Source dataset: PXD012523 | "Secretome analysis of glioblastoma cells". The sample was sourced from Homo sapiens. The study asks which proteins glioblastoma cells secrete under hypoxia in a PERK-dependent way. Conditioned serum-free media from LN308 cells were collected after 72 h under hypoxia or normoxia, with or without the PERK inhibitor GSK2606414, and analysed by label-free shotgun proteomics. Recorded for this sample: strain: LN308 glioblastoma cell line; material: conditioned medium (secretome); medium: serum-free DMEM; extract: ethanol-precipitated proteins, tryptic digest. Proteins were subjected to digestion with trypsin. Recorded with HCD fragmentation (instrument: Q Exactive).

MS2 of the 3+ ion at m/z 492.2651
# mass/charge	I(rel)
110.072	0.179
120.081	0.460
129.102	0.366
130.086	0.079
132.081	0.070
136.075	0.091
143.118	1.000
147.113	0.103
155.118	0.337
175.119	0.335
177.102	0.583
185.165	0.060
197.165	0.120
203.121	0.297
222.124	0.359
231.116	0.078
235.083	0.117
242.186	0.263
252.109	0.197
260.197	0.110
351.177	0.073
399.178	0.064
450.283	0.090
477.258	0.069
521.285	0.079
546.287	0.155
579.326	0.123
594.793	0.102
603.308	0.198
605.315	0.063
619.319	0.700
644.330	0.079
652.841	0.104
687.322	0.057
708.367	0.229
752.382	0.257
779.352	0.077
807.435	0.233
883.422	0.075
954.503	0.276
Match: (cam)-LVNHFVEEFKR (strong)
Modifications: carbamidomethylation on the N-terminus
Formula: C68H103N19O18
Backbone bonds with an ion: 9 of 10
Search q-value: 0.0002
Protein: Heat shock 70 kDa protein 1A (HSPA1A, P0DMV8)
Taxon: Homo sapiens
Precursor neutral mass: 1473.773 Da
Residues whose order the peaks leave open: F9-K10
Marked peaks:
ion	m/z
immonium H	110.072
immonium F	120.081
a1	143.118
y1	175.119
a2	242.186
NH internal	252.109
VNH internal	351.177
NHF internal	399.178
y3	450.283
b4	521.285
y8^2	546.287
y4	579.326
y9-17^2	594.793
y9^2	603.308
y10-17^2	644.330
y10^2	652.841
y5	708.367
y6	807.435
y7	954.503